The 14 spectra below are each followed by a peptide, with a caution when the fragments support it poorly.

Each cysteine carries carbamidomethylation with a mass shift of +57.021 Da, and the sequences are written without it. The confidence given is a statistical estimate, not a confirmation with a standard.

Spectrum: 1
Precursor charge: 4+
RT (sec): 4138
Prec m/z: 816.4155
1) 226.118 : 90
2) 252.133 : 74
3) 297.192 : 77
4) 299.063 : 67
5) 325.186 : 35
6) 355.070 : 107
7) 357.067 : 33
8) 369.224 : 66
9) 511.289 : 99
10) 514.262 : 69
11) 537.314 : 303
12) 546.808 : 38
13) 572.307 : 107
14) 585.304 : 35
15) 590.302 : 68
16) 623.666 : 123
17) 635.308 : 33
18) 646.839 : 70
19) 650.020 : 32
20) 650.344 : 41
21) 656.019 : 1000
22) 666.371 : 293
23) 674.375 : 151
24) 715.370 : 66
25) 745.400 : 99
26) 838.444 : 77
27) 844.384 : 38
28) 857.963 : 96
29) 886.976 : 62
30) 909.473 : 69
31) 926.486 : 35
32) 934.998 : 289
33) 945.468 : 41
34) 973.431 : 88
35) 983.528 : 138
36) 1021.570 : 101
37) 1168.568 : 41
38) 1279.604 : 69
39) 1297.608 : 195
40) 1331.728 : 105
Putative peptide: VGPAPGPYVASGDEPPGPQGTPAAAPHLHPAPPR
Confidence: 90%
Theoretical neutral mass: 3261.6319 Da
Assigned peaks:
| m/z | ion |
|---|---|
| 656.019 | y20^3 |
| 537.314 | y5 |
| 666.371 | y13^2 |
| 934.998 | y19^2 |
| 1297.608 | b14 |
| 674.375 | y6 |
| 983.528 | y20^2 |
| 623.666 | y19^3 |
| 572.307 | y17^3 |
| 1331.728 | y13 |
| 1021.570 | y9 |
| 745.400 | y15^2 |
| 511.289 | y9^2 |
| 857.963 | y17^2 |
| 226.118 | int PQ |
| 297.192 | a4 |
| 838.444 | b9 |
| 252.133 | int PGP |
| 514.262 | int PGPYV |
| 909.473 | b10 |
| 1279.604 | b14-H2O |
| 369.224 | y3 |
| 1168.568 | b13 |
| 546.808 | y10^2 |
| 585.304 | int PGPYVA |
| 325.186 | b4 |
| 926.486 | y19-NH3^2 |

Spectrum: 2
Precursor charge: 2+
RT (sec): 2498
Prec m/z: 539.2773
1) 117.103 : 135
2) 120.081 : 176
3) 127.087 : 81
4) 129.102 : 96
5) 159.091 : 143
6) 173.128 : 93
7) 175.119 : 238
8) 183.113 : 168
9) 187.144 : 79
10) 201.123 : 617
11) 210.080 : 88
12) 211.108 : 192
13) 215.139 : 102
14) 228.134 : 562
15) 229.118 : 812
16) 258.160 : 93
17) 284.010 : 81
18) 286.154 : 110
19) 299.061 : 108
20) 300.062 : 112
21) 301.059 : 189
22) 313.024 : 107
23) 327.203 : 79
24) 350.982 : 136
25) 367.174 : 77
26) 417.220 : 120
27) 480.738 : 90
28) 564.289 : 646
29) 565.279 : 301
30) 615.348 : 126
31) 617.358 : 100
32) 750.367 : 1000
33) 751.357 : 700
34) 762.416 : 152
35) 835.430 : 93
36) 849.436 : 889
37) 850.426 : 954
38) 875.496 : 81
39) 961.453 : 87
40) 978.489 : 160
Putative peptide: VQVWFQN[Deamidated]R
Confidence: 45%
Alternative assignments: VQ[Deamidated]VWFQNR [35%]; VQVWFQ[Deamidated]NR [20%]
Assigned peaks for the leading candidate:
| m/z | ion |
|---|---|
| 850.426 | y6 |
| 751.357 | y5 |
| 228.134 | b2 |
| 565.279 | y4 |
| 175.119 | y1 |
| 211.108 | b2-NH3 |
| 120.081 | immonium F |
| 978.489 | y7 |
| 159.091 | immonium W |
| 961.453 | y7-NH3 |
| 327.203 | b3 |

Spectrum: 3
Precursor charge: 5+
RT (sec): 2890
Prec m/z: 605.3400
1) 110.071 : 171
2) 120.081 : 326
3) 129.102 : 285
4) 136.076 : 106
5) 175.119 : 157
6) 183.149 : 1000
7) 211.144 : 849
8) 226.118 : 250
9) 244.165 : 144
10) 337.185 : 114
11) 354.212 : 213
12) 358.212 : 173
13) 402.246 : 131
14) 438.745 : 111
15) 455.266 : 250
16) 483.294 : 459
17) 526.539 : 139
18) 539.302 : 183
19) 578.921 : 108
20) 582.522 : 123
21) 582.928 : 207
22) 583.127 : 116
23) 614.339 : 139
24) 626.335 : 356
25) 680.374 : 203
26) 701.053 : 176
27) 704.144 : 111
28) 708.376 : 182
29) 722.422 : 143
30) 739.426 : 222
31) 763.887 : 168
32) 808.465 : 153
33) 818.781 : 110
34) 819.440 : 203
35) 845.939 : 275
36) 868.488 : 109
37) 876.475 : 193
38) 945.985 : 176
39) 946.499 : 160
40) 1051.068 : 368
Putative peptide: IPPLFPQKPLSLFQTSHTLHLSHLNR isolated at M+1
Confidence: 90%
Theoretical neutral mass: 3020.6712 Da
Assigned peaks:
| m/z | ion |
|---|---|
| 183.149 | a2 |
| 211.144 | b2 |
| 1051.068 | y18^2 |
| 626.335 | y5 |
| 120.081 | immonium F |
| 845.939 | y14^2 |
| 455.266 | int PPLF |
| 226.118 | int PQ |
| 739.426 | y6 |
| 354.212 | int PQK |
| 680.374 | int PPLFPQ |
| 876.475 | y7 |
| 539.302 | y4 |
| 708.376 | y12^2 |
| 701.053 | y18^3 |
| 358.212 | int PLF |
| 110.071 | immonium H |
| 763.887 | y13-NH3^2 |
| 175.119 | y1 |
| 614.339 | y10^2 |
| 402.246 | y3 |
| 582.522 | y25^5 |
| 438.745 | y7^2 |
| 818.781 | y21^3 |

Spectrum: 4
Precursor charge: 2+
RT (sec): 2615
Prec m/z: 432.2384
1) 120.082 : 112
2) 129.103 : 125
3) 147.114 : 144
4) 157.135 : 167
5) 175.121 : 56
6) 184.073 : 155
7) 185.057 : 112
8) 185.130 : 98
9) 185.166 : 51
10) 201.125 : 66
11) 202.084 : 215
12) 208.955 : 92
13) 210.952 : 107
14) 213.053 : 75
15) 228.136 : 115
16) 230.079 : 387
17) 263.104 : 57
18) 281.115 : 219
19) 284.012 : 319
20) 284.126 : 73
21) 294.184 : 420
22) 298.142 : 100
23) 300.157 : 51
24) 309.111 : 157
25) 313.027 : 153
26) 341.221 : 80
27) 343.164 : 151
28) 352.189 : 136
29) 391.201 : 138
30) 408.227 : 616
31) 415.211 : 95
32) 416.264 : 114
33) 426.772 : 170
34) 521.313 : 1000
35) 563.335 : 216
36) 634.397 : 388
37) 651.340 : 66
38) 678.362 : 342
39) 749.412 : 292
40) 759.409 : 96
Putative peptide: NDIINFK
Confidence: 99%
Theoretical neutral mass: 862.4549 Da
Assigned peaks:
| m/z | ion |
|---|---|
| 521.313 | y4 |
| 408.227 | y3 |
| 294.184 | y2 |
| 634.397 | y5 |
| 230.079 | b2 |
| 202.084 | a2 |
| 343.164 | b3 |
| 147.114 | y1 |
| 391.201 | y3-NH3 |
| 129.103 | y1-H2O |
| 228.136 | int IN |
| 120.082 | immonium F |
| 341.221 | int IIN |
| 213.053 | b2-NH3 |

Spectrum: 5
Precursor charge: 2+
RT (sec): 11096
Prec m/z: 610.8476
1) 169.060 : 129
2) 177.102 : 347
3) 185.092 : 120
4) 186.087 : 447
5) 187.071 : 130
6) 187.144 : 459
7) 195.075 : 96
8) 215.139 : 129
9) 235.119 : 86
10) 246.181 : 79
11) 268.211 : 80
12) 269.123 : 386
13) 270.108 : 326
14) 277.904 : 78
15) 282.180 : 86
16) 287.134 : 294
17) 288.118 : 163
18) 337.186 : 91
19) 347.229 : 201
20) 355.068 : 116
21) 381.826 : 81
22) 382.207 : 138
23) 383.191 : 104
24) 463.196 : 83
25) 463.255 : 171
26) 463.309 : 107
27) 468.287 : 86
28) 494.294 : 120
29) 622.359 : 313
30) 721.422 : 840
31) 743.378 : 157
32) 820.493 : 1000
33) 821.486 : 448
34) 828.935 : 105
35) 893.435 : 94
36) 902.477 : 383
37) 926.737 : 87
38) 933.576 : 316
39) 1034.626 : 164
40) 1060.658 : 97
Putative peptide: GQ[Deamidated]TLVVQFTVK
Confidence: 75%
Alternative assignments: GQTLVVQFTVK isolated at M+1 [25%]
Assigned peaks for the leading candidate:
| m/z | ion |
|---|---|
| 820.493 | y7 |
| 721.422 | y6 |
| 187.144 | int TL-CO |
| 270.108 | b3-H2O |
| 933.576 | y8 |
| 622.359 | y5 |
| 347.229 | y3 |
| 1034.626 | y9 |
| 288.118 | b3 |
| 187.071 | b2 |
| 169.060 | b2-H2O |
| 215.139 | int TL |
| 494.294 | y4 |
| 383.191 | b4-H2O |
| 246.181 | y2 |

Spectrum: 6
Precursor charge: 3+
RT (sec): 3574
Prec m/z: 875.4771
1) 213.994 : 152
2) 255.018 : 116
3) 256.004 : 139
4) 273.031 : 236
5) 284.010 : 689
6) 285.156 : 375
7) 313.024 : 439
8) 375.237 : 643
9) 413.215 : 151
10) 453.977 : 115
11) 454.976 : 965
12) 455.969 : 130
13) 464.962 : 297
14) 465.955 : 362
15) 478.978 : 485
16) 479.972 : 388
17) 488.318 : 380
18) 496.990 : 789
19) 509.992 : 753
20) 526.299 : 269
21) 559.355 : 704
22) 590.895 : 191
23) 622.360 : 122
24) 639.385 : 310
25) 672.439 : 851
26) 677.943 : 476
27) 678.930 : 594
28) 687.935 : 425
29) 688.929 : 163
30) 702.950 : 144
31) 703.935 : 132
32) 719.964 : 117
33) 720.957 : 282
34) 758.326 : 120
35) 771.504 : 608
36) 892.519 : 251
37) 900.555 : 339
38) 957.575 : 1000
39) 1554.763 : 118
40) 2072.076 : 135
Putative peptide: NGLQILGTIIEDGDDLGEVLALSLR
Confidence: 99%
Theoretical neutral mass: 2623.4069 Da
Assigned peaks:
| m/z | ion |
|---|---|
| 957.575 | y9 |
| 672.439 | y6 |
| 559.355 | y5 |
| 375.237 | y3 |
| 771.504 | y7 |
| 488.318 | y4 |
| 285.156 | b3 |
| 900.555 | y8 |
| 639.385 | b6 |
| 526.299 | b5 |
| 892.519 | b9-H2O |
| 413.215 | b4 |
| 622.360 | b6-NH3 |
| 1554.763 | b15 |

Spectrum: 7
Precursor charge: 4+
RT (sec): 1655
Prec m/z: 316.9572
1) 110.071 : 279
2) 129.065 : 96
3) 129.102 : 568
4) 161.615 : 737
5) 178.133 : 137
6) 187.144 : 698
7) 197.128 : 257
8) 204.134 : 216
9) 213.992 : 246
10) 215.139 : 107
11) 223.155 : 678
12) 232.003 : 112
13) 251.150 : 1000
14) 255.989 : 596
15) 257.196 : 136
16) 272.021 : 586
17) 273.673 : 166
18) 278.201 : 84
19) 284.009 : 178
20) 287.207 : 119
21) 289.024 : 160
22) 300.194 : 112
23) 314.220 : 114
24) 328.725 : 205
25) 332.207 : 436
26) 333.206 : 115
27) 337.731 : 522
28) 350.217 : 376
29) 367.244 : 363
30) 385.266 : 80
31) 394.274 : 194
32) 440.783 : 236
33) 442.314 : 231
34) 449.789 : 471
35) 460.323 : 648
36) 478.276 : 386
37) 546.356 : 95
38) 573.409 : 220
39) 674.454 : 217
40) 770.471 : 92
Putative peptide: HLVQITIKKGK
Confidence: 99%
Theoretical neutral mass: 1263.8027 Da
Assigned peaks:
| m/z | ion |
|---|---|
| 251.150 | b2 |
| 187.144 | int IT-CO |
| 223.155 | a2 |
| 460.323 | y4 |
| 129.102 | y1-H2O |
| 337.731 | y6^2 |
| 449.789 | y8-NH3^2 |
| 332.207 | b3-H2O |
| 478.276 | b4 |
| 350.217 | b3 |
| 110.071 | immonium H |
| 197.128 | int IT-H2O |
| 442.314 | y4-H2O |
| 573.409 | y5 |
| 674.454 | y6 |
| 204.134 | y2 |
| 328.725 | y6-H2O^2 |
| 394.274 | y7^2 |
| 257.196 | int KK |
| 287.207 | y5^2 |
| 314.220 | y3-H2O |
| 215.139 | int IT |
| 385.266 | y7-H2O^2 |

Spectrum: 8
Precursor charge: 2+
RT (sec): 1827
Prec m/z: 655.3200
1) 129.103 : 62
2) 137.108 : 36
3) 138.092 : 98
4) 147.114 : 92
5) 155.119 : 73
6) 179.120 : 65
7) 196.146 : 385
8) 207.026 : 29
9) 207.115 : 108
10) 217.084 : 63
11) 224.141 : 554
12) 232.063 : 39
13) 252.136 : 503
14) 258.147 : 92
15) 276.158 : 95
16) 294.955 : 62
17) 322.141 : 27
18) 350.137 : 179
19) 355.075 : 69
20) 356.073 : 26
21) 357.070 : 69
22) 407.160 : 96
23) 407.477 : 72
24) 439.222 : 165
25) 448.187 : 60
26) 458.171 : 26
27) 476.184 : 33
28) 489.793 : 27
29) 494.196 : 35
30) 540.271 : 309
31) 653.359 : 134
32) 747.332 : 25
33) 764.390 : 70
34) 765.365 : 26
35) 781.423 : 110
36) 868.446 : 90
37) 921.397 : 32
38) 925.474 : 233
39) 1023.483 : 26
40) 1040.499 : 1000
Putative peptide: [Acetyl]-LNDGSQITYEK
Confidence: 99%
Theoretical neutral mass: 1308.6198 Da
Assigned peaks:
| m/z | ion |
|---|---|
| 1040.499 | y9 |
| 252.136 | b2-H2O |
| 540.271 | y4 |
| 925.474 | y8 |
| 439.222 | y3 |
| 653.359 | y5 |
| 781.423 | y6 |
| 276.158 | y2 |
| 258.147 | y2-H2O |
| 147.114 | y1 |
| 868.446 | y7 |
| 764.390 | y6-NH3 |
| 129.103 | y1-H2O |
| 1023.483 | y9-NH3 |

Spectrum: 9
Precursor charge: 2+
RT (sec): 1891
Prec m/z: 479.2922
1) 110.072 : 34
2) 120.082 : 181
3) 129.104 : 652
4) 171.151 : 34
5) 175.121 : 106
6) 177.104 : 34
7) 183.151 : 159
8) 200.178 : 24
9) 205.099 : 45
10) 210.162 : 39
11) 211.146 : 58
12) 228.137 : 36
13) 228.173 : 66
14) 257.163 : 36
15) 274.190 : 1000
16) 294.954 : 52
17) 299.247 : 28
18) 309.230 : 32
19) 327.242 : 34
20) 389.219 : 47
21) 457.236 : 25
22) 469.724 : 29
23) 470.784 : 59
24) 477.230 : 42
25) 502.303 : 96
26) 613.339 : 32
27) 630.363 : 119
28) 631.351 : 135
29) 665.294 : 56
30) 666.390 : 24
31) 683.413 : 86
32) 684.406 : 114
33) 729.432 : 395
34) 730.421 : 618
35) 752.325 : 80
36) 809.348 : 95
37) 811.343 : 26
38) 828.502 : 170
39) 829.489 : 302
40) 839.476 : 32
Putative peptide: KVVQ[Deamidated]LDVR
Confidence: 90%
Alternative assignments: KVVQLDVR isolated at M+1 [5%]
Theoretical neutral mass: 956.5655 Da
Assigned peaks for the leading candidate:
| m/z | ion |
|---|---|
| 274.190 | y2 |
| 730.421 | y6 |
| 829.489 | y7 |
| 631.351 | y5 |
| 684.406 | b6 |
| 175.121 | y1 |
| 502.303 | y4 |
| 228.173 | b2 |
| 470.784 | parent-NH3^2 |
| 211.146 | b2-NH3 |
| 389.219 | y3 |
| 210.162 | b2-H2O |
| 257.163 | y2-NH3 |
| 327.242 | b3 |
| 309.230 | b3-H2O |
| 613.339 | y5-H2O |
| 299.247 | a3 |
| 457.236 | int VQ[Deamidated]LD |
| 200.178 | a2 |
| 666.390 | b6-H2O |

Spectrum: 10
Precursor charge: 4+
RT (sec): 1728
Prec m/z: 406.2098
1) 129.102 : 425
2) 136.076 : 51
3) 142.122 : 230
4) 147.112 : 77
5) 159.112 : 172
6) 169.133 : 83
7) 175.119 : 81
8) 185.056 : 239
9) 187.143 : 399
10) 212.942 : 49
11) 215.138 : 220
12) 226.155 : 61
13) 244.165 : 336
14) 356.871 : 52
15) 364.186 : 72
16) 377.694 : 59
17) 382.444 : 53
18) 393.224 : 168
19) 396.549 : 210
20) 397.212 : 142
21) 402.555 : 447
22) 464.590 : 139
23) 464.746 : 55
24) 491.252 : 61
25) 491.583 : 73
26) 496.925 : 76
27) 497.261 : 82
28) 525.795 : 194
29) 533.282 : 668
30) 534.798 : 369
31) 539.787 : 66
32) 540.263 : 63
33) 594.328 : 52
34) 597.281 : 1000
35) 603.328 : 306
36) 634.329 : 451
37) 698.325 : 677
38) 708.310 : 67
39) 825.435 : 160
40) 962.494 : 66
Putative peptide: DNSVHWERPQKPK isolated at M+1
Confidence: 75%
Alternative assignments: DN[Deamidated]SVHWERPQKPK [15%]
Assigned peaks for the leading candidate:
| m/z | ion |
|---|---|
| 402.555 | y9^3 |
| 129.102 | y1-H2O |
| 534.798 | y8^2 |
| 244.165 | y2 |
| 603.328 | y9^2 |
| 525.795 | y8-H2O^2 |
| 464.590 | y11^3 |
| 147.112 | y1 |
| 226.155 | y2-H2O |
| 594.328 | y9-H2O^2 |
| 356.871 | y8^3 |

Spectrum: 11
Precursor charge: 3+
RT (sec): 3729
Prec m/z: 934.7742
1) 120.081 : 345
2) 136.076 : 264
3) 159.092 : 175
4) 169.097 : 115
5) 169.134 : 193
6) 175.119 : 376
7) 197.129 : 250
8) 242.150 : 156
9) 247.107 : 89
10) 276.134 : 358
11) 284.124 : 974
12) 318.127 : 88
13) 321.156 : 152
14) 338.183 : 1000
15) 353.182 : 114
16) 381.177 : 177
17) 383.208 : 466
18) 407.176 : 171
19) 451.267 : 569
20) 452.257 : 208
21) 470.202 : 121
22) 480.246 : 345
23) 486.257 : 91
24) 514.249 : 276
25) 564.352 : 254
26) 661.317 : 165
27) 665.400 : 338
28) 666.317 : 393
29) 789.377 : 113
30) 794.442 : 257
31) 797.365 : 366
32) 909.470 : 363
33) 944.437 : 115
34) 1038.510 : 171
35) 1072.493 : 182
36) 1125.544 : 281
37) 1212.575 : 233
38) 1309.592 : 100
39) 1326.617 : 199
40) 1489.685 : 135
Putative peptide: PADPVWMFQIQYNSSEDETLIYR
Confidence: 99%
Theoretical neutral mass: 2801.3007 Da
Assigned peaks:
| m/z | ion |
|---|---|
| 338.183 | y2 |
| 284.124 | b3 |
| 451.267 | y3 |
| 383.208 | int PVW |
| 175.119 | y1 |
| 797.365 | b7 |
| 909.470 | y7 |
| 276.134 | int FQ |
| 120.081 | immonium F |
| 480.246 | b5 |
| 665.400 | y5 |
| 1125.544 | y9 |
| 514.249 | int PVWM |
| 136.076 | immonium Y |
| 794.442 | y6 |
| 564.352 | y4 |
| 197.129 | int PV |
| 1212.575 | y10 |
| 1326.617 | y11 |
| 169.134 | int PV-CO |
| 1072.493 | b9 |
| 381.177 | b4 |
| 159.092 | immonium W |
| 407.176 | int MFQ |
| 1038.510 | y8 |
| 661.317 | int PVWMF |
| 242.150 | int QI |
| 321.156 | y2-NH3 |
| 1489.685 | y12 |
| 169.097 | b2 |
| 944.437 | b8 |
| 353.182 | a4 |
| 789.377 | int PVWMFQ |
| 1309.592 | y11-NH3 |
| 318.127 | int WM |

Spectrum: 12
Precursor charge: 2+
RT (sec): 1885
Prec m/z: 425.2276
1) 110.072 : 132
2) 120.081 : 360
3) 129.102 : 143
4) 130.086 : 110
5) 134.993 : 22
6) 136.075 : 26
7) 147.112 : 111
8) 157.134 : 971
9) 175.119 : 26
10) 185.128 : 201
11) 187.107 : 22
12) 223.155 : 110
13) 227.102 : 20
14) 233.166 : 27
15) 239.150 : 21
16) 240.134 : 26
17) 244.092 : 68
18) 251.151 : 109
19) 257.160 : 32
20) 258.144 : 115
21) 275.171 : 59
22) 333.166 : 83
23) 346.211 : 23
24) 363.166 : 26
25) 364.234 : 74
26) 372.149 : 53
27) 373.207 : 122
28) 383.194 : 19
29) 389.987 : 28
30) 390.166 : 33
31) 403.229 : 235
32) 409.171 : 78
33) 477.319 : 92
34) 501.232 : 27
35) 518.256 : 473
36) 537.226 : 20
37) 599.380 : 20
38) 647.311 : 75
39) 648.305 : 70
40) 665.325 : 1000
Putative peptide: ALFN[Deamidated]GAQK
Confidence: 99%
Theoretical neutral mass: 848.4392 Da
Assigned peaks:
| m/z | ion |
|---|---|
| 665.325 | y6 |
| 157.134 | a2 |
| 518.256 | y5 |
| 120.081 | immonium F |
| 403.229 | y4 |
| 185.128 | b2 |
| 129.102 | y1-H2O |
| 258.144 | y2-NH3 |
| 147.112 | y1 |
| 130.086 | y1-NH3 |
| 333.166 | y6^2 |
| 244.092 | int N[Deamidated]GA |
| 275.171 | y2 |
| 372.149 | int N[Deamidated]GAQ |
| 257.160 | y2-H2O |
| 501.232 | y5-NH3 |
| 346.211 | y3 |

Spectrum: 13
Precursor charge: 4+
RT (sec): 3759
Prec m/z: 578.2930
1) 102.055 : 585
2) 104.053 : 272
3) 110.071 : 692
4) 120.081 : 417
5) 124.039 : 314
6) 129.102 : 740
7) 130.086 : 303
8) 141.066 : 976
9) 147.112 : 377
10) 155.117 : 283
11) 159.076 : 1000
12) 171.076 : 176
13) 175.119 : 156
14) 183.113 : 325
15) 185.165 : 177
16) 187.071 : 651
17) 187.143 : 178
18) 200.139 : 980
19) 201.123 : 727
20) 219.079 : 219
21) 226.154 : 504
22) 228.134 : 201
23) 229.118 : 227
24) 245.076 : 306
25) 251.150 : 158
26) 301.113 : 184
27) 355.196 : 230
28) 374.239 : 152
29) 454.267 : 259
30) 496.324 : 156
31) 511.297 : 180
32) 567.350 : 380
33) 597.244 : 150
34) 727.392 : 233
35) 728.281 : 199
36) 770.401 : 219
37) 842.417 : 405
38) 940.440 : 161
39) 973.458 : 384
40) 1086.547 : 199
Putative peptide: GENIEDIPKEVLMDCAHLVK
Confidence: 90%
Theoretical neutral mass: 2309.1396 Da
Assigned peaks:
| m/z | ion |
|---|---|
| 159.076 | a2 |
| 129.102 | y1-H2O |
| 110.071 | immonium H |
| 187.071 | b2 |
| 102.055 | immonium E |
| 842.417 | y7 |
| 973.458 | y8 |
| 567.350 | int PKEVL |
| 147.112 | y1 |
| 130.086 | y1-NH3 |
| 104.053 | immonium M |
| 454.267 | int DIPK |
| 727.392 | y6 |
| 355.196 | int PKE |
| 770.401 | y13^2 |
| 1086.547 | y9 |
| 301.113 | b3 |
| 496.324 | y4 |

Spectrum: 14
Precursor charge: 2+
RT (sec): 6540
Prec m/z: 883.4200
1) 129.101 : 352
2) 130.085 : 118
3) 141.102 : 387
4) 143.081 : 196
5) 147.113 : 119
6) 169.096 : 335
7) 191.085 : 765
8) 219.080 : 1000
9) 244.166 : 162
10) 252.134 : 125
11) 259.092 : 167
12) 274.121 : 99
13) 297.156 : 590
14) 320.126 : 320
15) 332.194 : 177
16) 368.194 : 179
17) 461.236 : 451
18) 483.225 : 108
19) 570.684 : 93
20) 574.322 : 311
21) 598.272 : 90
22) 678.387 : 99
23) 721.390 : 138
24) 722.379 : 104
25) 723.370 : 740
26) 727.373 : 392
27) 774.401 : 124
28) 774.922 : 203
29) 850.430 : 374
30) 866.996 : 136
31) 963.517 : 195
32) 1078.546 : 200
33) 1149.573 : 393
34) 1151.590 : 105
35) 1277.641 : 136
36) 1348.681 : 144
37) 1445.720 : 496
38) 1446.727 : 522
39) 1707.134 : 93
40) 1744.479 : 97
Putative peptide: SMTPAQADLEFLENAK isolated at M+1
Confidence: 90%
Theoretical neutral mass: 1763.8400 Da
Assigned peaks:
| m/z | ion |
|---|---|
| 219.080 | b2 |
| 191.085 | a2 |
| 723.370 | y13^2 |
| 297.156 | int PAQ |
| 1446.727 | y13 M+1 |
| 1445.720 | y13 |
| 461.236 | y4 |
| 1149.573 | y10 |
| 141.102 | int PA-CO |
| 850.430 | y7 |
| 129.101 | y1-H2O |
| 169.096 | int PA |
| 320.126 | b3 |
| 574.322 | y5 |
| 1078.546 | y9 |
| 963.517 | y8 |
| 368.194 | int PAQA |
| 332.194 | y3 |
| 1348.681 | y12 |
| 721.390 | y6 |
| 1277.641 | y11 |
| 147.113 | y1 |
| 130.085 | y1-NH3 |
| 598.272 | b6-H2O |

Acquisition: Species sampled: Homo sapiens. The digesting enzyme was trypsin. Method used for fragmentation: HCD.